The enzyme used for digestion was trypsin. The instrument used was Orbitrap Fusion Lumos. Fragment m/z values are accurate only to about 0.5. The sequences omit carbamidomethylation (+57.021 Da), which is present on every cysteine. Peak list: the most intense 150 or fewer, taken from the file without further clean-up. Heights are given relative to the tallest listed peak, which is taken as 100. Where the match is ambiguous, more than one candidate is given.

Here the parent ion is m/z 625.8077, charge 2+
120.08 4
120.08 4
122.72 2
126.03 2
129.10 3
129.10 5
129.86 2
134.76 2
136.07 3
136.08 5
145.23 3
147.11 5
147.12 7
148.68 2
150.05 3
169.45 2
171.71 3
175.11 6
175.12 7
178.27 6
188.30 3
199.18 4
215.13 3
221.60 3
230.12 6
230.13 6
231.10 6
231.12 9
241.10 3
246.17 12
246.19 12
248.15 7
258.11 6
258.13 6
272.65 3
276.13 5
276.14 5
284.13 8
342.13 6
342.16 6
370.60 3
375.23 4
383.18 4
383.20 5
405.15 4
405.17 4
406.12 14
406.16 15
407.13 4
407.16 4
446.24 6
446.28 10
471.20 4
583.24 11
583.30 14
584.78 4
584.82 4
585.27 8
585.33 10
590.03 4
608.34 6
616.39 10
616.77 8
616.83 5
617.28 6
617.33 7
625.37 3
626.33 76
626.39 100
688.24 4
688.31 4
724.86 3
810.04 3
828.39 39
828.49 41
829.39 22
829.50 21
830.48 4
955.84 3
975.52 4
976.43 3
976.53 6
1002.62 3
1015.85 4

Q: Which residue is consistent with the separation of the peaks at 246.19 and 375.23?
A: The observed gap, 129.04, agrees with the residue mass of glutamate (E), 129.04.

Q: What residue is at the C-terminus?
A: Lysine, written K.

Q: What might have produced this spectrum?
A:
  QFM[+15.9949]PDAVAEVK	99%

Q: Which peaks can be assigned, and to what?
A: imm(F) (120.08) | y1-H2O (129.10) | y1 (147.12) | y2 (246.19) | a2 (248.15) | b2-H2O (258.13) | b2 (276.14) | y3 (375.23) | b3-H2O (405.15) | b3-NH3 (406.16) | b3-NH3 M+1 (407.13) | y4 (446.28) | y6 (616.39) | parent-H2O++ (616.77) | b6-H2O (688.24) | y8 (828.49) | y8 M+1 (829.39) | y9 (975.52)

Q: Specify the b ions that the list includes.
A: b2.

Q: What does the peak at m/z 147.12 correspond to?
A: m/z 147.12 is identified as y1, representing the last residue (K), charge 1+.